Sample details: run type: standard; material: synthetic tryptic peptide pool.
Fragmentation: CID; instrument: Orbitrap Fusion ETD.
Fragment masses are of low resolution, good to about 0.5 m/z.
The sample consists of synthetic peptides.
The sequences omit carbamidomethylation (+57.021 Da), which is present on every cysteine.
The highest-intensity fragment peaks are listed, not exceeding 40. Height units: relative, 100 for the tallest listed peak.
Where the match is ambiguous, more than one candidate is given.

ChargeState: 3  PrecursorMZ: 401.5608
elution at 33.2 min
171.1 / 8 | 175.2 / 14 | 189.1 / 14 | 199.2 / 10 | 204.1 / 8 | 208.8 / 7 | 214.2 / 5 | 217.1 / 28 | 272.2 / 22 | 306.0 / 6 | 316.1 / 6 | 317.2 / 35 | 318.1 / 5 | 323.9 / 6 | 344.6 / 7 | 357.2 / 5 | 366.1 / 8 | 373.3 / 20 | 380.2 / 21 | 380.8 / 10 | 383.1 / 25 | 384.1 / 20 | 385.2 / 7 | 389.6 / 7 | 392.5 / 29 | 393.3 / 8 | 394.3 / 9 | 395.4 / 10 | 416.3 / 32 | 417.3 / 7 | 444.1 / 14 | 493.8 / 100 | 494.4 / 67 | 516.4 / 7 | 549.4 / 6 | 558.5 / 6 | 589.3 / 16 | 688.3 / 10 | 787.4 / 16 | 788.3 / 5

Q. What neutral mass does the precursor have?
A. With 1.00728 as the proton mass, (m/z − 1.00728) × 3 = 1201.661 Da.

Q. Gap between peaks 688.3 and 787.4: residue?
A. With a residue mass of 99.1, valine (V) matches the gap of 99.1.

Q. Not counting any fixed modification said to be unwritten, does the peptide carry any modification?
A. Negative.

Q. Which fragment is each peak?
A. 204.1: y2 +GK, 317.2: y3 +L, 416.3: y4 +V, 208.8: y4^2, 380.2: y7^2 +EDV, 493.8: y9^2 +VK, 558.5: y10^2 +E, 217.1: b2 +SE, 316.1: b3 +V, 688.3: b6 +KED, 344.6: b6^2, 787.4: b7 +V, 394.3: b7^2, 549.4: y10-H2O^2, 199.2: b2-H2O, 189.1: a2, 417.3: y4 isotope, 788.3: b7 isotope

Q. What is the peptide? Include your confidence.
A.
* SEVKEDVVLGK - 99%

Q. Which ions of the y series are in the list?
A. y2, y3, y4, y7, y9 and y10.